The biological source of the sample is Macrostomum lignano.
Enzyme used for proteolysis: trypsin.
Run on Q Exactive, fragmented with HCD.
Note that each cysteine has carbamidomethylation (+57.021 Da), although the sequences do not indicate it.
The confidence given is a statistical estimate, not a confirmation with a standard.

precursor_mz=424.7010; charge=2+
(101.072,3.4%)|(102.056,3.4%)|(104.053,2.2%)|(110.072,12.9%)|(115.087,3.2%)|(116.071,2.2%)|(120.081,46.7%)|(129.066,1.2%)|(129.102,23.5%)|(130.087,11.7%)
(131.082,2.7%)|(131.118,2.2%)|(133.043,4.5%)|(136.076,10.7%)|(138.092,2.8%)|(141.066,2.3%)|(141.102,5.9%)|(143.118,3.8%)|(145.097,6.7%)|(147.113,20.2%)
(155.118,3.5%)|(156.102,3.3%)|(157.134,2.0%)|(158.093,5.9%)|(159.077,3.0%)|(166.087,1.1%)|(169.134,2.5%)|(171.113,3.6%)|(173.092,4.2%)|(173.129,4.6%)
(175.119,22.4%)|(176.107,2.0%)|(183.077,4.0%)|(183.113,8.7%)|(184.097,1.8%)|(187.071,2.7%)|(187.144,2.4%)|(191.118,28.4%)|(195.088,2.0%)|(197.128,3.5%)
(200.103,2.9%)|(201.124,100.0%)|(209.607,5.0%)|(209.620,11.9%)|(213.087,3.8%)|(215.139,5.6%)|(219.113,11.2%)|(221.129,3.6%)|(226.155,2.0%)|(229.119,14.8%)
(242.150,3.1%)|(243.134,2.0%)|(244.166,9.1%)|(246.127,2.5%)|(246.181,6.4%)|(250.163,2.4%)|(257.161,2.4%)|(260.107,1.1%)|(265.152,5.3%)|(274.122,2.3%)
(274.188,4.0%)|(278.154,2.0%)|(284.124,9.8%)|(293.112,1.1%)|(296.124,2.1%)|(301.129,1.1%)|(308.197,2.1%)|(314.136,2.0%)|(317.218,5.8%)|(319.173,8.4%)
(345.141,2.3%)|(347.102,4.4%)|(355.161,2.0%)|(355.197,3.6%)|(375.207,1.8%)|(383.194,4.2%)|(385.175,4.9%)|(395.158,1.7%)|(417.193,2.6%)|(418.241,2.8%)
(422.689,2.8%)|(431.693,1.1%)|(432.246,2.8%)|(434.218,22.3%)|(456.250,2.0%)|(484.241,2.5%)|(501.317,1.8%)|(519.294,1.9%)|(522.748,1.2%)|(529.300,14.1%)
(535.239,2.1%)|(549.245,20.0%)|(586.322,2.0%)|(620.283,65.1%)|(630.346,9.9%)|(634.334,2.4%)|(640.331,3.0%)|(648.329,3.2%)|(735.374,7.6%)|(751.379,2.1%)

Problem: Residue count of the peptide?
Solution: Residue count: 7.

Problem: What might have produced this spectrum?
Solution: DLADCVR, confident, 98%

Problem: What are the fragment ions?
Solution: imm(C(cam)) 133.04, y1-17 158.09, y1 175.12, a2 201.12, b2 229.12, y2-17 257.16, y2 274.19, internal-ADC 347.10, y3-17 417.19, y3 434.22, y4 549.25, y5 620.28
Likely co-fragmented peptide: AFTPDAVK, charge 2, m/z 424.73; its peaks: y1 147.11, b2 219.11, y2 246.18, y3 317.22, y4 432.25, y5 529.30, y6 630.35